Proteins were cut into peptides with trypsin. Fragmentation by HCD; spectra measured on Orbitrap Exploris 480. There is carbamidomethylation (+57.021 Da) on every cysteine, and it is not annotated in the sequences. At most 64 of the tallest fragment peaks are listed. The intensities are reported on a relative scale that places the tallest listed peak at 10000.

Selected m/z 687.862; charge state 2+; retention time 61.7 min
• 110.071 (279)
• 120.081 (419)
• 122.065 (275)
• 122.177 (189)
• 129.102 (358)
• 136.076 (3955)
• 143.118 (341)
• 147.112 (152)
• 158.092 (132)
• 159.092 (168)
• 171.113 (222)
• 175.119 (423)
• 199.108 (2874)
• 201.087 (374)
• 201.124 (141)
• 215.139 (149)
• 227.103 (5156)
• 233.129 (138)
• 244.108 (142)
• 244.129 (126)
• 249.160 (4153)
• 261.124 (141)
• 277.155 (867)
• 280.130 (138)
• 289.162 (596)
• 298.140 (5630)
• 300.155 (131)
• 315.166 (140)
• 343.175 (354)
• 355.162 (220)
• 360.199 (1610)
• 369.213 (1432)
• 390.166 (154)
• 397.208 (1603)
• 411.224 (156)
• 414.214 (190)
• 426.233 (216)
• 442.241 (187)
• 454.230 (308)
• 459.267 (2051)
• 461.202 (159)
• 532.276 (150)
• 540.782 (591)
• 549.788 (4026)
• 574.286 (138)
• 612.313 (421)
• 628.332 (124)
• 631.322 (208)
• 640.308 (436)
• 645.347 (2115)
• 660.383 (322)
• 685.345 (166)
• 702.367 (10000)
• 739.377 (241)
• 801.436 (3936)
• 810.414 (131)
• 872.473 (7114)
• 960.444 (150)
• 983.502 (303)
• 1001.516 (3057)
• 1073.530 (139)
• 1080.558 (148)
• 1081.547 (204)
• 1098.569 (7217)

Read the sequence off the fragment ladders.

Precursor record: m/z 687.862 | charge 2+ | neutral mass 1373.709 Da.

Take water plus a proton (19.018) as the start and read the y series from the C-terminus:
y1 175.119: +156.101 = R
y? 289.162: +114.043 = a gap consistent with N, or G + G
y? 360.199: +71.037 = A
y? 459.267: +99.068 = V
y? 645.347: +186.080 = W
y? 702.367: +57.020 = G
y? 801.436: +99.069 = V
y? 872.473: +71.037 = A
y? 1001.516: +129.043 = E
y? 1098.569: +97.053 = P
MH+ - last y ion: 276.15 = tentatively L/I + Y, order unknown

b series, read from the N-terminus, starting from a proton (1.007):
b2 277.155: +276.148 = tentatively L/I + Y, order unknown
b? 574.286: +297.131 = an unread stretch

Reading, N- to C-terminus: [276.148]PEAVGWVA[114.043]R (unresolved stretches are given as masses).

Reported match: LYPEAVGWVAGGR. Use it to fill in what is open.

- LY: calculated 276.147, observed 276.148
- GG: calculated 114.043, observed 114.043
Its calculated mass is 1373.709 Da, and the precursor gives 1373.709.

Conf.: 99%
Peaks accounted for: 136.076 is Imm-Y | 143.118 is int. AV-CO | 158.092 is y1-NH3 | 159.092 is Imm-W | 171.113 is int. AV | 175.119 is y1 | 199.108 is int. PE-CO | 201.087 is int. EA | 227.103 is int. PE | 233.129 is int. YP-CO | 244.108 is int. GW | 249.160 is a2 | 261.124 is int. YP | 277.155 is b2 | 280.130 is int. PEA-H2O | 289.162 is y3 | 298.140 is int. PEA | 300.155 is int. EAV | 343.175 is y4-NH3 | 360.199 is y4 | 390.166 is int. YPE | 397.208 is int. PEAV | 414.214 is int. AVGW | 442.241 is y5-NH3 | 454.230 is int. PEAVG | 459.267 is y5 | 461.202 is int. YPEA | 540.782 is y11-H2O++ | 549.788 is y11++ | 574.286 is b5 | 631.322 is y12++ | 640.308 is int. PEAVGW | 645.347 is y6 | 685.345 is y7-NH3 | 702.367 is y7 | 801.436 is y8 | 872.473 is y9 | 983.502 is y10-H2O | 1001.516 is y10 | 1080.558 is y11-H2O | 1081.547 is y11-NH3 | 1098.569 is y11